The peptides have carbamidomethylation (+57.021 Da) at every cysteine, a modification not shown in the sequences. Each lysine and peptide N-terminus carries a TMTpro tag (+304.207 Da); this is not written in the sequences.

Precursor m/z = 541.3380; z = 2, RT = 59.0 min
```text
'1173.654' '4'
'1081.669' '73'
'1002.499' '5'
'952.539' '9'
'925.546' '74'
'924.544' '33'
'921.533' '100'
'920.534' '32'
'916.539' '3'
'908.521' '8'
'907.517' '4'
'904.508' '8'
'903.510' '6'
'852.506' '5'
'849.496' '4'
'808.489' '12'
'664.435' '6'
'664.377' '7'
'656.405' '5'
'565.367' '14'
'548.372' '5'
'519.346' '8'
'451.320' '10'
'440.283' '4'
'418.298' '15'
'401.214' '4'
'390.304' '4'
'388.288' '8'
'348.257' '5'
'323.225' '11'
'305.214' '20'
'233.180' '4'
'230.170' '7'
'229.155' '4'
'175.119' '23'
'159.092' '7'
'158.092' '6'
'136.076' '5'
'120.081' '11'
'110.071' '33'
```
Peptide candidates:
#1 LFVSGVR, probability 98%
Precursor error: -0.2 ppm
Cleavages seen: 5 of 6
Protein's organism: Rattus norvegicus
Neutral mass: 1080.661 Da
Annotation:
```text
'1173.654' '4' [n/a]
'1081.669' '73' [prec]
'1002.499' '5' [n/a]
'952.539' '9' [n/a]
'925.546' '74' [n/a]
'924.544' '33' [n/a]
'921.533' '100' [n/a]
'920.534' '32' [n/a]
'916.539' '3' [n/a]
'908.521' '8' [n/a]
'907.517' '4' [n/a]
'904.508' '8' [n/a]
'903.510' '6' [n/a]
'852.506' '5' [n/a]
'849.496' '4' [n/a]
'808.489' '12' [b5]
'664.435' '6' [b3]
'664.377' '7' [y6]
'656.405' '5' [n/a]
'565.367' '14' [b2]
'548.372' '5' [n/a]
'519.346' '8' [n/a]
'451.320' '10' [n/a]
'440.283' '4' [n/a]
'418.298' '15' [b1]
'401.214' '4' [y4-NH3]
'390.304' '4' [a1]
'388.288' '8' [n/a]
'348.257' '5' [n/a]
'323.225' '11' [n/a]
'305.214' '20' [cleaved tag]
'233.180' '4' [n/a]
'230.170' '7' [n/a]
'229.155' '4' [n/a]
'175.119' '23' [y1]
'159.092' '7' [n/a]
'158.092' '6' [y1-NH3]
'136.076' '5' [n/a]
'120.081' '11' [immonium F]
'110.071' '33' [n/a]
```

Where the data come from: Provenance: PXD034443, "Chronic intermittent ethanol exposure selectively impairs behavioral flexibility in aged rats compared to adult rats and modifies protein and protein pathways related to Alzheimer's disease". The sample comes from Rattus norvegicus. Experimental condition: material: hippocampus; time: aged (70 weeks old at start); tmt mix: ethanol gavage and water gavage rats; fraction: 19. Digestion was done with trypsin. Mass spectrometer used: Q Exactive HF.